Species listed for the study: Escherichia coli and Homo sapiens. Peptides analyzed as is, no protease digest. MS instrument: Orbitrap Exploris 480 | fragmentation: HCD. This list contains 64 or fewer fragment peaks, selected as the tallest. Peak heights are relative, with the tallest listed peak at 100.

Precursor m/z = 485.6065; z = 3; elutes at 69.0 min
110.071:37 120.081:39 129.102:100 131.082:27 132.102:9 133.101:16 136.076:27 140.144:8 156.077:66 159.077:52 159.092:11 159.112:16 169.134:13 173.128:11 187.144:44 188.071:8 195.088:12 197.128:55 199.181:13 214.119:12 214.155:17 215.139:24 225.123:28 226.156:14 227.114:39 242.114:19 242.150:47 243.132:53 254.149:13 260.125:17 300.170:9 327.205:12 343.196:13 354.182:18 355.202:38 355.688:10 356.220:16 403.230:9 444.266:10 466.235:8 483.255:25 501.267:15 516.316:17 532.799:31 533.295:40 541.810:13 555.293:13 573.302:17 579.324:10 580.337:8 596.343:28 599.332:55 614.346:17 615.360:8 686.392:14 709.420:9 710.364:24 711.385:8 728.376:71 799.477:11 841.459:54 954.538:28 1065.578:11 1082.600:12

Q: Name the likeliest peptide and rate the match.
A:
- TGTIQLLEIMKAH [secure]

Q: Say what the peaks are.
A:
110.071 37 immonium H
120.081 39 unassigned
129.102 100 unassigned
131.082 27 a2
132.102 9 unassigned
133.101 16 unassigned
136.076 27 unassigned
140.144 8 unassigned
156.077 66 y1
159.077 52 b2
159.092 11 unassigned
159.112 16 unassigned
169.134 13 unassigned
173.128 11 unassigned
187.144 44 TI-CO internal
188.071 8 unassigned
195.088 12 unassigned
197.128 55 TI-H2O internal
199.181 13 unassigned
214.119 12 unassigned
214.155 17 IQ-CO internal
215.139 24 TI internal
225.123 28 LE-H2O internal
226.156 14 unassigned
227.114 39 y2
242.114 19 b3-H2O
242.150 47 IQ internal
243.132 53 LE internal
254.149 13 unassigned
260.125 17 b3
300.170 9 y5^2+
327.205 12 unassigned
343.196 13 TIQ internal
354.182 18 unassigned
355.202 38 unassigned
355.688 10 y6-H2O^2+
356.220 16 LLE internal
403.230 9 unassigned
444.266 10 IMKA internal
466.235 8 unassigned
483.255 25 b5-H2O
501.267 15 b5
516.316 17 unassigned
532.799 31 y9-H2O^2+
533.295 40 y9-NH3^2+
541.810 13 y9^2+
555.293 13 unassigned
573.302 17 unassigned
579.324 10 unassigned
580.337 8 unassigned
596.343 28 b6-H2O
599.332 55 y5
614.346 17 b6
615.360 8 unassigned
686.392 14 unassigned
709.420 9 b7-H2O
710.364 24 y6-H2O
711.385 8 unassigned
728.376 71 y6
799.477 11 unassigned
841.459 54 y7
954.538 28 y8
1065.578 11 y9-NH3
1082.600 12 y9

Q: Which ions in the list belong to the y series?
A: y1, y2, y5, y6, y7, y8 and y9.